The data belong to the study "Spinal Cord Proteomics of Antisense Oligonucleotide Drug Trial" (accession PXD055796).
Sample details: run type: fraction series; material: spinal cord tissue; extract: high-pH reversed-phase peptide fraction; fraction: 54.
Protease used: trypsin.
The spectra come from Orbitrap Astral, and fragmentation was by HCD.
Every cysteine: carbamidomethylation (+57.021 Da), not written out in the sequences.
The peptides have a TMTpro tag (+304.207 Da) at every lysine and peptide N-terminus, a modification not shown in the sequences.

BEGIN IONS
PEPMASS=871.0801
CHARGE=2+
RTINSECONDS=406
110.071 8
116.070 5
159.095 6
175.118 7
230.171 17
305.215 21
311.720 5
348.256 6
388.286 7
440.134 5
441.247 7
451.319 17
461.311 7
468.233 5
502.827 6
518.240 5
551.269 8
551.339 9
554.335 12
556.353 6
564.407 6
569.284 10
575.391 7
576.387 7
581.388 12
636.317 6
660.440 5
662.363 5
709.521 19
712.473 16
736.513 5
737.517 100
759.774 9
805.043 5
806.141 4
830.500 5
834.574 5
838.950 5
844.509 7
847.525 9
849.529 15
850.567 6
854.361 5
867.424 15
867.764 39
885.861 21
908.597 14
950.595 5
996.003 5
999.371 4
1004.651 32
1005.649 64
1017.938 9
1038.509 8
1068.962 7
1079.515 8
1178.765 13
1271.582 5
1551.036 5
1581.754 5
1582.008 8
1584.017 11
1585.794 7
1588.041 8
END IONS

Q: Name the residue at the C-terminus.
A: Lysine, i.e. K.

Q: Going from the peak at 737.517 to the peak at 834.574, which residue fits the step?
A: The observed gap, 97.057, agrees with the residue mass of proline (P), 97.053.

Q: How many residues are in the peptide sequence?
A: A total of 7 residues.

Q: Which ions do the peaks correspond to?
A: y(1)+ 451.319 | y(2)+ 564.407 | y(6)+ 1004.651 | y(6)++ 502.827 | b(1)+ 737.517 | b(2)+ 834.574 | a(1)+ 709.521 | int. PPVF 441.247 | int. PPVFL 554.335 | whole tag 305.215

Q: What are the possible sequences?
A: KPPVFLK
Confidence: fairly confident, 85%

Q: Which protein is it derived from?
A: Oxaloacetate tautomerase FAHD2B, mitochondrial (FAHD2B, Q6P2I3), residues 288 to 294 (not unique: other genes encoding it, 1).